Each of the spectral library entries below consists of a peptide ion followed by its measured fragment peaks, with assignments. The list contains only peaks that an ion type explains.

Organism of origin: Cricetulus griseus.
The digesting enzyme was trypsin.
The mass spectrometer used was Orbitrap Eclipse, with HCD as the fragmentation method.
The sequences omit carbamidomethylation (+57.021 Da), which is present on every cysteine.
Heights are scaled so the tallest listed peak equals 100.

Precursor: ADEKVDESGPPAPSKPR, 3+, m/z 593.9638
159.08	5 "a2"
175.12	13 "y1"
187.07	7 "b2"
256.13	17 "internal-APS"
272.17	13 "y2"
292.68	26 "y5 2+"
376.72	7 "y7 2+"
425.25	37 "y8 2+"
428.69	6 "b8-H2O 2+"
457.20	7 "b9-H2O 2+"
487.30	6 "y4"
514.73	11 "b10 2+"
543.27	7 "b5"
584.35	76 "y5"
588.29	7 "p-NH3 3+"
619.32	14 "y12 2+"
655.39	23 "y6"
752.44	100 "y7"
832.47	19 "y8-NH3"
856.37	12 "b8-H2O"
913.39	26 "b9-H2O"
931.39	54 "b9"
Match confidence: 0.99

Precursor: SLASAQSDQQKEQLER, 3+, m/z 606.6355
159.08	7 "internal-AS"
173.13	96 "a2"
175.07	3 "internal-SD-CO"
175.12	8 "y1"
185.06	2 "internal-SD-H2O"
200.10	4 "internal-AQ"
201.12	41 "b2"
203.07	2 "internal-SD"
272.16	6 "b3"
287.13	2 "y2-NH3"
304.16	5 "y2"
331.12	2 "internal-QSD"
417.24	4 "y3"
520.78	3 "y8-H2O 2+"
521.27	3 "y8-NH3 2+"
529.78	3 "y8 2+"
545.30	5 "y4"
587.30	3 "y9 2+"
630.81	17 "y10 2+"
674.34	9 "y5"
685.84	4 "y11-H2O 2+"
686.33	17 "y11-NH3 2+"
694.84	16 "y11 2+"
721.35	3 "y12-H2O 2+"
721.85	3 "y12-NH3 2+"
730.36	24 "y12 2+"
764.87	3 "y13-H2O 2+"
765.37	6 "y13-NH3 2+"
773.87	50 "y13 2+"
800.39	12 "y14-H2O 2+"
800.89	14 "y14-NH3 2+"
802.44	6 "y6"
809.39	100 "y14 2+"
930.50	3 "y7"
1058.56	6 "y8"
1173.59	5 "y9"
1243.60	2 "y10-NH3"
1260.63	10 "y10"
Match confidence: 0.99

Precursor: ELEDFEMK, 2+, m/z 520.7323
120.08	29 "immonium F"
129.10	55 "y1-H2O"
130.09	20 "y1-NH3"
147.11	63 "y1"
215.14	100 "a2"
225.12	22 "b2-H2O"
243.13	24 "b2"
269.13	15 "y4-NH3 2+"
278.15	54 "y2"
389.19	21 "y3-H2O"
407.19	14 "y3"
554.26	21 "y4"
669.29	37 "y5"
780.33	24 "y6-H2O"
798.33	45 "y6"
Match confidence: 0.99

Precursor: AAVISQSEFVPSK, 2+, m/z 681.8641
143.08	11 "b2"
147.11	14 "y1"
234.14	15 "y2"
242.15	62 "b3"
331.20	100 "y3"
793.42	22 "y7"
921.46	18 "y8"
1008.49	70 "y9"
1121.58	31 "y10"
Match confidence: 0.99